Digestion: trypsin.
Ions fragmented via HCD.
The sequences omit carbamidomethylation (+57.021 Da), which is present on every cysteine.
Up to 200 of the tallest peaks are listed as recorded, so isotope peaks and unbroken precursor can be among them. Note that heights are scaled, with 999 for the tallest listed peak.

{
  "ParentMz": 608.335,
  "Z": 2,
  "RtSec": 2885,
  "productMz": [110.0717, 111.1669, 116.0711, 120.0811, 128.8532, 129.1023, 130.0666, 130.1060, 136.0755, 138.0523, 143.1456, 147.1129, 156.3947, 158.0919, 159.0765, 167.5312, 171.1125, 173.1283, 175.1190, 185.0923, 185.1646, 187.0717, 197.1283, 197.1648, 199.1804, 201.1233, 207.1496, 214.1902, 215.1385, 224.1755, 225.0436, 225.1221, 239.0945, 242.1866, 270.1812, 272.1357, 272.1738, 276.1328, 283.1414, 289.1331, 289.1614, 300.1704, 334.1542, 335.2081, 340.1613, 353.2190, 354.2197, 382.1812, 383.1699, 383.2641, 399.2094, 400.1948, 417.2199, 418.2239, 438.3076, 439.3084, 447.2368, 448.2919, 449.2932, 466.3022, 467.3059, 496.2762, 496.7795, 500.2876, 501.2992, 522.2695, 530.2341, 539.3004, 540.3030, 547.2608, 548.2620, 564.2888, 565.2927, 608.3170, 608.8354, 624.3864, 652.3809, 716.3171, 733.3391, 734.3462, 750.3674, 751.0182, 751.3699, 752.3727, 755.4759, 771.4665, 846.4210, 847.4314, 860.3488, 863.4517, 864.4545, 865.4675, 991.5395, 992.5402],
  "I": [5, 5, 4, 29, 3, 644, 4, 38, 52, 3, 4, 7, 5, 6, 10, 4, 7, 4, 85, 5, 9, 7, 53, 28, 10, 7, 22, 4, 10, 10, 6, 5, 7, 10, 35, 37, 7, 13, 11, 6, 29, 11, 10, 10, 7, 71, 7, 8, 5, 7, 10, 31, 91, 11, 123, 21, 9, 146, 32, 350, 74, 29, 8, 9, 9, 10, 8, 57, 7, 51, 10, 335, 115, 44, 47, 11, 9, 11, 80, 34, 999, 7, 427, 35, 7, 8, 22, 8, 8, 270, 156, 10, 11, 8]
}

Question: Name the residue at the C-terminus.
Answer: Arginine (R)

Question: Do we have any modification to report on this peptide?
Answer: Yes, list cyclisation to pyroglutamate on the N-terminus.

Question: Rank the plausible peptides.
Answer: (pyro)-QIKIWFQNR
P(correct): 99%

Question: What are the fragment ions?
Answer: imm(F) at 120.0811, y1-NH3 at 158.0919, y1 at 175.1190, a2 at 197.1283, internal IK-CO at 214.1902, b2 at 225.1221, internal IK at 242.1866, y2-NH3 at 272.1357, internal IW-CO at 272.1738, internal FQ at 276.1328, y2 at 289.1614, internal IW at 300.1704, internal WF at 334.1542, b3-H2O at 335.2081, b3 at 353.2190, b3 iso1 at 354.2197, y3-H2O at 399.2094, y3-NH3 at 400.1948, y3 at 417.2199, y3 iso1 at 418.2239, a4 at 438.3076, a4 iso1 at 439.3084, internal IWF at 447.2368, b4-H2O at 448.2919, b4-H2O iso1 at 449.2932, b4 at 466.3022, b4 iso1 at 467.3059, y7++ at 496.2762, y7++ iso1 at 496.7795, y4-NH3 at 547.2608, y4-NH3 iso1 at 548.2620, y4 at 564.2888, y4 iso1 at 565.2927, a5 at 624.3864, b5 at 652.3809, y5-NH3 at 733.3391, y5-NH3 iso1 at 734.3462, y5 at 750.3674, y5 iso1 at 751.3699, y5 iso2 at 752.3727, y6-NH3 at 846.4210, y6-NH3 iso1 at 847.4314, y6 at 863.4517, y6 iso1 at 864.4545, y7 at 991.5395, y7 iso1 at 992.5402

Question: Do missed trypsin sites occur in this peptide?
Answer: 1 skipped, after K3.

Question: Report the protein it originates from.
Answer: Homeobox protein Hox-B3 (HOXB3, P14651), residues 231 to 239; the same sequence is also encoded elsewhere (other genes: 13).

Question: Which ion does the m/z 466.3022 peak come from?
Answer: The peak at m/z 466.3022 is b4: the first 4 residues (QIKI), charge 1+.

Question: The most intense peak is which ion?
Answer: Peak at m/z 750.3674, assigned y5: the last 5 residues (WFQNR), charge 1+.